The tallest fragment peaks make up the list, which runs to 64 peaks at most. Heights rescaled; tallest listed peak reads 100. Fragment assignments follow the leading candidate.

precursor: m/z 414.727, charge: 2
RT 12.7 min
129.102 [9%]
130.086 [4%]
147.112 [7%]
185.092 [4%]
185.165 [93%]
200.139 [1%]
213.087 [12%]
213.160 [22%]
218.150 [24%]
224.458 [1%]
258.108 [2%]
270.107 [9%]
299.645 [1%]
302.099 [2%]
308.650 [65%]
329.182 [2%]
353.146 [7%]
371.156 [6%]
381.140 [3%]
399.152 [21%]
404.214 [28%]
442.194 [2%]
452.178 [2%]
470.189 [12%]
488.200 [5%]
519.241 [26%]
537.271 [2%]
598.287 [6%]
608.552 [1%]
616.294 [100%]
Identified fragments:
| m/z | ion |
|---|---|
| 616.294 | y6 |
| 185.165 | a2 |
| 308.650 | y6^2 |
| 404.214 | y4 |
| 519.241 | y5 |
| 218.150 | y2 |
| 213.160 | b2 |
| 399.152 | int(PDGE) |
| 470.189 | int(PDGEA) |
| 213.087 | int(PD) |
| 129.102 | y1-18 |
| 270.107 | int(PDG) |
| 147.112 | y1 |
| 598.287 | y6-18 |
| 185.092 | int(PD-28) |
| 130.086 | y1-17 |
| 302.099 | int(DGE) |
| 329.182 | y3-18 |
| 258.108 | int(GEA) |
| 200.139 | y2-18 |
| 299.645 | y6-18^2 |
Leading candidate: VLPDGEAK
Confidence: 99%
Chemical formula: C36H61N9O13
Intensity explained: 94%
Cleavages seen: 5 of 7
Precursor neutral mass: 827.439 Da
Residues the ladder does not order: V1-L2, G5-E6

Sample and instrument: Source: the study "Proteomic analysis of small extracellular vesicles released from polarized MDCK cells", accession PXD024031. Biological source: Canis lupus familiaris. Experimental condition: strain: MDCK; material: small extracellular vesicles (100,000 g pellet) from conditioned medium; medium: culture medium without fetal bovine serum. Digestion: trypsin. Instrument for these spectra: Q Exactive.